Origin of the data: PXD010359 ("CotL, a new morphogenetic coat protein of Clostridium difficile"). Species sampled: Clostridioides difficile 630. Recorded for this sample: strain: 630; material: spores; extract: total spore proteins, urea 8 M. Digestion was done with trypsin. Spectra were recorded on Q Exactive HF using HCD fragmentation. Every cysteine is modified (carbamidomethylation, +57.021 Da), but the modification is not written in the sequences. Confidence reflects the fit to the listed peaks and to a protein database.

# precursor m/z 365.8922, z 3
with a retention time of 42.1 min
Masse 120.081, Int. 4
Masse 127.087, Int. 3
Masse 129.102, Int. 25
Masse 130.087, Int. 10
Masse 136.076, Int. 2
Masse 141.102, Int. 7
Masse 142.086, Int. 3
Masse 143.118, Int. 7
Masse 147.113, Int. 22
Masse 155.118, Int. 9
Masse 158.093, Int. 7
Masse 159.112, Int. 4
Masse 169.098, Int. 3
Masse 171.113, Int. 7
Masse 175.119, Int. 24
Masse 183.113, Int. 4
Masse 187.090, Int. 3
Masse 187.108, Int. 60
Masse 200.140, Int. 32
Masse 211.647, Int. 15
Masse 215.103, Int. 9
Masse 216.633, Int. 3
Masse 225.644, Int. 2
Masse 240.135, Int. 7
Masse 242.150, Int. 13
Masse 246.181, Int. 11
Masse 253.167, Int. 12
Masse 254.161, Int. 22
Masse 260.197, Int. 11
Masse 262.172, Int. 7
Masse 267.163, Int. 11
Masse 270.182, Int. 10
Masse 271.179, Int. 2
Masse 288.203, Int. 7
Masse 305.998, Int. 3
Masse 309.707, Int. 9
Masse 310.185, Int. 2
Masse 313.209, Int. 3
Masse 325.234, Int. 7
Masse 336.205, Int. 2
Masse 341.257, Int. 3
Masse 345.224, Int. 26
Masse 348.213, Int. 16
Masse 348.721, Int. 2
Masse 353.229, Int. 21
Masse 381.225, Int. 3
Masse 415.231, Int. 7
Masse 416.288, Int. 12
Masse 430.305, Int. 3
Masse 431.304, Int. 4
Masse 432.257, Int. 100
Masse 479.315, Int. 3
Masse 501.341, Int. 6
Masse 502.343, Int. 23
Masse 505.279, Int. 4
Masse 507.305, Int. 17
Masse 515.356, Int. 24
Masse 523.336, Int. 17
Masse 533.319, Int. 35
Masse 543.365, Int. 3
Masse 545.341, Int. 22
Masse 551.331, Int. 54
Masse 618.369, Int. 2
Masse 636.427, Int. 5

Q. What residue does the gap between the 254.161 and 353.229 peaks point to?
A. The distance between the peaks is 99.068, which fits the residue mass of valine (V), 99.068.

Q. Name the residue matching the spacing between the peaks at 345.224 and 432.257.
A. The spacing comes out at 87.033. That corresponds to serine (S), residue mass 87.032.

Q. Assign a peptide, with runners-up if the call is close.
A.
  PRVPTISGIR, 99%

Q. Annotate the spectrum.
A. [(175.119, "y(1)"), (288.203, "y(2)"), (345.224, "y(3)"), (432.257, "y(4)"), (216.633, "y(4)++"), (545.341, "y(5)"), (254.161, "b(2)"), (353.229, "b(3)"), (225.644, "b(4)++"), (551.331, "b(5)"), (158.093, "y(1)-NH3"), (271.179, "y(2)-NH3"), (415.231, "y(4)-NH3"), (336.205, "b(3)-NH3"), (533.319, "b(5)-H2O"), (267.163, "b(5)-H2O++"), (325.234, "a(3)"), (523.336, "a(5)"), (143.118, "internal-GI-CO"), (171.113, "internal-GI")]

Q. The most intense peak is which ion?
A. What appears at m/z 432.257 is y(4), namely the last 4 residues (SGIR), charge 1+.

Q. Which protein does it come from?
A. Glutamine--tRNA ligase (glnS, Q188C8), residues 287 to 296.

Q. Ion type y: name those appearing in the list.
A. y1, y2, y3, y4 and y5.

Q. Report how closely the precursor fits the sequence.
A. Theoretical m/z = 365.8926, thus error = -1.1 ppm.